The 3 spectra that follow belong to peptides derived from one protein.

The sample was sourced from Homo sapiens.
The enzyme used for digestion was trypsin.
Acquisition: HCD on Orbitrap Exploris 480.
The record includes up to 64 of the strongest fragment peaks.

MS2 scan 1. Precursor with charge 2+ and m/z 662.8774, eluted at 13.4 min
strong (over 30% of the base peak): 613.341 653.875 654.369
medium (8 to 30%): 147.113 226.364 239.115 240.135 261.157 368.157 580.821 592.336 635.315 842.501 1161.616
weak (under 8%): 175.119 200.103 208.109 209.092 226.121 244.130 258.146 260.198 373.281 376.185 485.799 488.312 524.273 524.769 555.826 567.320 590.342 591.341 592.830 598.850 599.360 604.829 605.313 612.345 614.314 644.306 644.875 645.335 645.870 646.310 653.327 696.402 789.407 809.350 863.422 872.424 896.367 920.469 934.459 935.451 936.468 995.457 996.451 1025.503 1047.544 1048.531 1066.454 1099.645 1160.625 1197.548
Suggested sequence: QPEKPKEDLLK
Probability correct: 99%
Peak annotations:
147.11 → y1
260.20 → y2
373.28 → y3
488.31 → y4
842.50 → y7
485.80 → y8++
1099.65 → y9
598.85 → y10++
226.12 → b2
590.34 → y10-NH3++
208.11 → b2-H2O
209.09 → b2-NH3
934.46 → b8-H2O
935.45 → b8-NH3
1047.54 → b9-H2O
1048.53 → b9-NH3
524.27 → b9-H2O++
524.77 → b9-NH3++
1160.63 → b10-H2O
1161.62 → b10-NH3
580.82 → b10-H2O++
653.88 → prec-H2O++
654.37 → prec-NH3++
240.14 → int EK-H2O
258.15 → int EK

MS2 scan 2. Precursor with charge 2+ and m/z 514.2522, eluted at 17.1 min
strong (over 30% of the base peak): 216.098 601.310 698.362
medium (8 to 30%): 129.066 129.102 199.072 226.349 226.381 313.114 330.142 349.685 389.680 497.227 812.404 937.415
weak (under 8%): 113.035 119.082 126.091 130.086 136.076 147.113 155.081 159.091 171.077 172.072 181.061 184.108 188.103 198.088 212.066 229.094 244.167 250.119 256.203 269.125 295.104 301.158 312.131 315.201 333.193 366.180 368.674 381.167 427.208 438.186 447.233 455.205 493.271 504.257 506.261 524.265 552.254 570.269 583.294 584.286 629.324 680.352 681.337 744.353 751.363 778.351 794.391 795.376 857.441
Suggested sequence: TNNPPGNWK
Probability correct: 99%
Peak annotations:
147.11 → y1
333.19 → y2
447.23 → y3
504.26 → y4
601.31 → y5
301.16 → y5++
698.36 → y6
349.69 → y6++
812.40 → y7
216.10 → b2
330.14 → b3
129.10 → y1-H2O
130.09 → y1-NH3
584.29 → y5-NH3
681.34 → y6-NH3
795.38 → y7-NH3
198.09 → b2-H2O
199.07 → b2-NH3
312.13 → b3-H2O
313.11 → b3-NH3
188.10 → a2
155.08 → int PG
172.07 → int GN
229.09 → int NN
269.13 → int PGN
366.18 → int NPPG
455.21 → int PGNW
552.25 → int PPGNW
159.09 → imm. W

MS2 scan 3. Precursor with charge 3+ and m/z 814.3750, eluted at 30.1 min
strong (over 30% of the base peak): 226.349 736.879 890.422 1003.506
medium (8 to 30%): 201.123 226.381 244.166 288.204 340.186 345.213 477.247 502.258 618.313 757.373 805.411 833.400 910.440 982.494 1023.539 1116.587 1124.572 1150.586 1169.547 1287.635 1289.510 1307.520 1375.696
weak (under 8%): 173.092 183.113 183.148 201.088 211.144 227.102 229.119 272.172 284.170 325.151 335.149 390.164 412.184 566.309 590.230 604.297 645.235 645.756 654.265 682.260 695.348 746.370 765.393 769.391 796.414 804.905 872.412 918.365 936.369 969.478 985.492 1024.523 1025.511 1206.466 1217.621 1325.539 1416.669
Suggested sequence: EVNSC[+57.0215]TTGSSNSTIIGSQGSETPK
Probability correct: 99%
Peak annotations:
244.17 → y2
345.21 → y3
618.31 → y6
746.37 → y7
833.40 → y8
890.42 → y9
1003.51 → y10
502.26 → y10++
1116.59 → y11
229.12 → b2
590.23 → b5
936.37 → b9
1325.54 → b13
872.41 → y9-H2O
985.49 → y10-H2O
1287.64 → y13-NH3
325.15 → b3-H2O
412.18 → b4-H2O
918.37 → b9-H2O
1206.47 → b12-H2O
1307.52 → b13-H2O
201.12 → a2
390.16 → int SNST

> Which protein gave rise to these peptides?
Protein FAM83B (FAM83B, Q5T0W9).

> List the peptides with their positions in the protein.
TNNPPGNWK (409-417), EVNSCTTGSSNSTIIGSQGSETPK (555-578), QPEKPKEDLLK (695-705).

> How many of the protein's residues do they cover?
They cover 44 of 1011 residues (4%).